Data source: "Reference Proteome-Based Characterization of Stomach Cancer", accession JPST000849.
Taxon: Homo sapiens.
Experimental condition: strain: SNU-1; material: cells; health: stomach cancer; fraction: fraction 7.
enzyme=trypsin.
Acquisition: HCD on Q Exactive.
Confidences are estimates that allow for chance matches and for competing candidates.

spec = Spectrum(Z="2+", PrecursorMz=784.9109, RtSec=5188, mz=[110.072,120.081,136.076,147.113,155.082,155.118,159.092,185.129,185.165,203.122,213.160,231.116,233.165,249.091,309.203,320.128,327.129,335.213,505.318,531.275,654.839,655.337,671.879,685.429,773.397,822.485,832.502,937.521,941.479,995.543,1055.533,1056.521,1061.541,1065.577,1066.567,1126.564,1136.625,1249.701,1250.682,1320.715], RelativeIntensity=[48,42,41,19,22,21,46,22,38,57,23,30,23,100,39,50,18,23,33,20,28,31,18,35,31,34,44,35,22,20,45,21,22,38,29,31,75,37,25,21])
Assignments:
- 120.081: immonium F
- 249.091: b2
- 320.128: b3
- 335.213: y3
- 505.318: y5
- 822.485: y8
- 937.521: y9
- 1065.577: y10
- 1136.625: y11
- 1249.701: y12
Leading candidate: M[+15.9949]TALAQDFAVGLGPR[+6.0201] [high]
Modified residues: oxidation on M1 and a heavy SILAC label on R15
Chemical formula: C62[13C]6H111N19O21S
Monoisotopic mass: 1567.8124 Da
Matched intensity: 35%
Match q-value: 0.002
Source protein: Carnitine O-palmitoyltransferase 1, liver isoform (CPT1A, P50416)
Location: 202-216
Species: Homo sapiens
Residues the ladder does not order: M1-T2, F8-V10, G11-L12, G13-R15